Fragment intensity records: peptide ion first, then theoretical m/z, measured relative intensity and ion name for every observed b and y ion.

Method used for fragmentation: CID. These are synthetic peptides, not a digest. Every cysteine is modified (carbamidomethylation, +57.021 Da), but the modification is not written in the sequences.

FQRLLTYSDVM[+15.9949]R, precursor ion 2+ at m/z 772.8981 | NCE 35
276.134, 9 "b2"
322.154, 10 "y2"
380.229, 3 "b6^2+"
421.223, 282 "y3"
432.235, 55 "b3"
444.200, 5 "y7^2+"
461.761, 2 "b7^2+"
505.277, 2 "b8^2+"
536.250, 9 "y4"
545.319, 23 "b4"
557.284, 3 "y9^2+"
562.790, 12 "b9^2+"
612.325, 28 "b10^2+"
623.282, 27 "y5"
635.335, 21 "y10^2+"
658.404, 50 "b5"
685.842, 5 "b11^2+"
699.364, 13 "y11^2+"
759.451, 27 "b6"
786.345, 19 "y6"
887.393, 73 "y7"
922.515, 45 "b7"
1000.477, 56 "y8"
1009.547, 21 "b8"
1113.561, 60 "y9"
1124.573, 999 "b9"
1223.642, 49 "b10"
1269.662, 1 "y10"
1370.677, 35 "b11"

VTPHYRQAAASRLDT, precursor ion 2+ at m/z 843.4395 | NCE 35
235.092, 2 "y2"
298.176, 1 "b3"
348.177, 1 "y3"
367.196, 1 "y7^2+"
402.714, 1 "y8^2+"
435.235, 3 "b4"
441.733, 1 "b7^2+"
504.278, 4 "y4"
512.770, 3 "b9^2+"
591.310, 8 "y5"
598.298, 4 "b5"
626.326, 18 "y11^2+"
662.347, 13 "y6"
669.855, 59 "b12^2+"
694.855, 3 "y12^2+"
726.397, 36 "b13^2+"
733.384, 9 "y7"
743.381, 59 "y13^2+"
754.399, 15 "b6"
783.910, 999 "b14^2+"
804.421, 29 "y8"
882.458, 5 "b7"
932.480, 20 "y9"
953.495, 9 "b8"
1024.532, 12 "b9"
1088.581, 1 "y10"
1095.569, 10 "b10"
1182.601, 4 "b11"
1251.644, 2 "y11"
1451.787, 1 "b13"

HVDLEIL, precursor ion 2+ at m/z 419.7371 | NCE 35
132.102, 153 "y1"
233.126, 1 "b4^2+"
237.135, 1 "b2"
245.186, 98 "y2"
297.648, 4 "b5^2+"
352.162, 1 "b3"
354.190, 253 "b6^2+"
374.229, 4 "y3"
465.246, 7 "b4"
487.313, 1 "y4"
594.288, 305 "b5"
707.372, 999 "b6"

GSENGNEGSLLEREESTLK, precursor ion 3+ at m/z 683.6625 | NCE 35
260.197, 6 "y2"
274.103, 12 "b3"
289.163, 1 "y5^2+"
361.245, 4 "y3"
388.146, 19 "b4"
431.735, 25 "y7^2+"
445.168, 11 "b5"
448.277, 27 "y4"
496.256, 70 "y8^2+"
552.798, 62 "y9^2+"
559.211, 10 "b6"
577.319, 21 "y5"
609.340, 69 "y10^2+"
652.856, 97 "y11^2+"
672.313, 999 "b13^2+"
681.367, 3 "y12^2+"
688.253, 2 "b7"
706.362, 8 "y6"
736.834, 39 "b14^2+"
745.888, 292 "y13^2+"
801.356, 8 "b15^2+"
831.421, 543 "y15^2+"
832.307, 68 "b9"
844.872, 4 "b16^2+"
862.463, 11 "y7"
888.442, 886 "y16^2+"
895.395, 6 "b17^2+"
945.391, 128 "b10"
951.937, 6 "b18^2+"
952.963, 232 "y17^2+"
991.505, 6 "y8"
996.479, 1 "y18^2+"
1058.475, 4 "b11"
1104.589, 2 "y9"
1187.517, 2 "b12"
1217.674, 3 "y10"
1361.727, 1 "y12"

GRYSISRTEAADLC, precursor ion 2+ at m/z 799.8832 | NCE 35
292.133, 4 "y2"
377.193, 3 "b3"
407.159, 1 "y3"
410.725, 6 "b7^2+"
461.249, 3 "b8^2+"
464.225, 4 "b4"
468.216, 1 "y8^2+"
478.197, 1 "y4"
511.732, 16 "y9^2+"
525.770, 33 "b9^2+"
549.234, 8 "y5"
561.289, 7 "b10^2+"
568.274, 4 "y10^2+"
577.309, 9 "b5"
596.807, 24 "b11^2+"
654.321, 999 "b12^2+"
664.341, 12 "b6"
678.276, 3 "y6"
693.322, 9 "y12^2+"
710.863, 60 "b13^2+"
771.372, 9 "y13^2+"
779.324, 11 "y7"
820.442, 7 "b7"
921.490, 2 "b8"
935.425, 5 "y8"
1022.457, 8 "y9"
1050.533, 5 "b9"
1121.570, 1 "b10"
1135.541, 5 "y10"
1192.607, 2 "b11"
1222.573, 9 "y11"
1307.634, 1 "b12"
1385.637, 19 "y12"
1420.718, 3 "b13"

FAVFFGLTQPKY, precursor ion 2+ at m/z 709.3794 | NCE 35
219.113, 60 "b2"
310.176, 39 "y2"
318.181, 140 "b3"
375.213, 13 "y6^2+"
407.229, 556 "y3"
465.250, 162 "b4"
477.258, 25 "y8^2+"
535.287, 125 "y4"
550.792, 63 "y9^2+"
600.327, 257 "y10^2+"
612.318, 418 "b5"
618.842, 57 "b11^2+"
636.335, 264 "y5"
669.340, 97 "b6"
749.419, 92 "y6"
782.424, 181 "b7"
806.441, 999 "y7"
883.471, 151 "b8"
953.509, 419 "y8"
1011.530, 607 "b9"
1100.578, 392 "y9"
1108.583, 35 "b10"
1199.646, 68 "y10"
1236.678, 20 "b11"
1270.683, 17 "y11"